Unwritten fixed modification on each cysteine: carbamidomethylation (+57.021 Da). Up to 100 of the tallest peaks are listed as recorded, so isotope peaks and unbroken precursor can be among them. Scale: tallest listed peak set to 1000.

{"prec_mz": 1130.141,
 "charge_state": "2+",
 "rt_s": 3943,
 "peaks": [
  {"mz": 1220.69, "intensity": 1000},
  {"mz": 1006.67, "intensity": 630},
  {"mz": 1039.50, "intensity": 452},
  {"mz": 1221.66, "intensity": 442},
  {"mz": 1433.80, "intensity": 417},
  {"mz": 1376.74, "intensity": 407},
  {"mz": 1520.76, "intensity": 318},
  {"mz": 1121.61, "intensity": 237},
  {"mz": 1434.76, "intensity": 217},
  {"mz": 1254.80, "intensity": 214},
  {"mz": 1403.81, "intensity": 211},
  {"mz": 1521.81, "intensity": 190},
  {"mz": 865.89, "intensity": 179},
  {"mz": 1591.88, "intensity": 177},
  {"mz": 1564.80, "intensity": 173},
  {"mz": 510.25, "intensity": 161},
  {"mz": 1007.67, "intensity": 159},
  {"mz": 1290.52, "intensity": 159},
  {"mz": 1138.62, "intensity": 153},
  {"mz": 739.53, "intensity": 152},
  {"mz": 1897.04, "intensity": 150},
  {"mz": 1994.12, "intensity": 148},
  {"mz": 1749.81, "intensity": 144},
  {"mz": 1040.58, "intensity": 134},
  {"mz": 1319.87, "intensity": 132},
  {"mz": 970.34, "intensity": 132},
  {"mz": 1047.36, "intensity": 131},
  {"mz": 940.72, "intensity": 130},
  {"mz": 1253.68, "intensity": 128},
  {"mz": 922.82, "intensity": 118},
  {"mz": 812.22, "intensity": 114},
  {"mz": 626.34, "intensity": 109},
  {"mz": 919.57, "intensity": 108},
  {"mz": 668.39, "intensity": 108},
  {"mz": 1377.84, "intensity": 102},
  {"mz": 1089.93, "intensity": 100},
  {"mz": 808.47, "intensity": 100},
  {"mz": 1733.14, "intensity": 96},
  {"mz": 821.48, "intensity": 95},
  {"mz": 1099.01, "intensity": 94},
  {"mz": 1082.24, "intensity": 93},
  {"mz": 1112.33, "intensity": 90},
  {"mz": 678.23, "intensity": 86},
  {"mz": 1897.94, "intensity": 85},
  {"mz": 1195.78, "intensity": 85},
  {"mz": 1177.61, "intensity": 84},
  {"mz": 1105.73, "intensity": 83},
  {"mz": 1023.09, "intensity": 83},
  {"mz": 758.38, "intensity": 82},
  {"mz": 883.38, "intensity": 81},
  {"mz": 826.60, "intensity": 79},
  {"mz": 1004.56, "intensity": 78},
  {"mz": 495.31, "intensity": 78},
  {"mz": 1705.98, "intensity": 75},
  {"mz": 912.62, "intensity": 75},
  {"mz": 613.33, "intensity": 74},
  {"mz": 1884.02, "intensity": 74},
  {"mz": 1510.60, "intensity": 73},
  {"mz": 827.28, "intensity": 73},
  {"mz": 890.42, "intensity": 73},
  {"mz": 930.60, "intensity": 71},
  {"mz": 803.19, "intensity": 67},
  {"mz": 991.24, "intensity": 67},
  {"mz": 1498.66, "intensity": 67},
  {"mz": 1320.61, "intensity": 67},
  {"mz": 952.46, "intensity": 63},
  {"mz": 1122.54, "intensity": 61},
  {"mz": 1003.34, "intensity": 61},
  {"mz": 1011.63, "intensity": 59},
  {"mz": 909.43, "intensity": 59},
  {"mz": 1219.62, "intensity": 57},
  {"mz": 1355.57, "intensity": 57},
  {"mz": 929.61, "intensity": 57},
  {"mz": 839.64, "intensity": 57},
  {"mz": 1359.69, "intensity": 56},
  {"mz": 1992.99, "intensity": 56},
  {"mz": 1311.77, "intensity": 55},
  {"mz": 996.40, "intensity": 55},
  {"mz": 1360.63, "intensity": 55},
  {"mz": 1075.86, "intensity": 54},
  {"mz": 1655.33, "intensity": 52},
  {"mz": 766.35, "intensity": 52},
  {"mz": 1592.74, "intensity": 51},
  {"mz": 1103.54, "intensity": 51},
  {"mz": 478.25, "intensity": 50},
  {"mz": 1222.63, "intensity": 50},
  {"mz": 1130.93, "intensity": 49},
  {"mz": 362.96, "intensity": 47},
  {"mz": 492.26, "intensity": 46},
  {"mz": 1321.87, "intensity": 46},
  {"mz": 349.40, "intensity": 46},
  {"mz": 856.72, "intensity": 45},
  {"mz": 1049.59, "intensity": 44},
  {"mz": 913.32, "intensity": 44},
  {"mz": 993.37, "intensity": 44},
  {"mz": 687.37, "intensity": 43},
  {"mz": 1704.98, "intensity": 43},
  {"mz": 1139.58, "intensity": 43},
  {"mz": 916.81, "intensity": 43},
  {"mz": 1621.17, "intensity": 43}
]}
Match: LLEAQLASGGVVDPVNSVFLPK(+6) (0.99)
Calculated monoisotopic mass: 2258.2618 Da
Cleavages seen: 13 of 21
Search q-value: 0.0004
Protein match: Desmoplakin (Dsp, E9Q557)
Position in protein: 2136-2157
Taxon: Mus musculus
Peak labels:
492.26: y_4-H2O
510.25: y_4
668.39: b_6
739.53: b_7
808.47: b_8-H2O
826.60: b_8
883.38: b_9
909.43: y_8
912.62: a_10
940.72: b_10
952.46: y_19++
1006.67: y_9
1007.67: y_9 13C
1011.63: a_11
1039.50: b_11
1040.58: b_11 13C
1103.54: y_10-H2O
1138.62: b_12
1139.58: b_12 13C
1220.69: y_11
1221.66: y_11 13C
1253.68: b_13
1319.87: y_12
1359.69: y_13-NH3
1360.63: y_13-NH3 13C
1376.74: y_13
1377.84: y_13 13C
1433.80: y_14
1434.76: y_14 13C
1520.76: y_15
1521.81: y_15 13C
1591.88: y_16
1592.74: y_16 13C
1704.98: y_17
1749.81: b_18
1897.04: b_19
1897.94: b_19 13C
1992.99: b_20-NH3

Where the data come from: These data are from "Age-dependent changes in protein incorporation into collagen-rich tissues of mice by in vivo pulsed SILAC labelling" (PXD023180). Sample organism: Mus musculus. Recorded for this sample: treatment: pulsed SILAC heavy lysine diet. Protein digestion was performed with trypsin. Fragmentation | CID. Expect fragment mass errors of up to 0.5 m/z.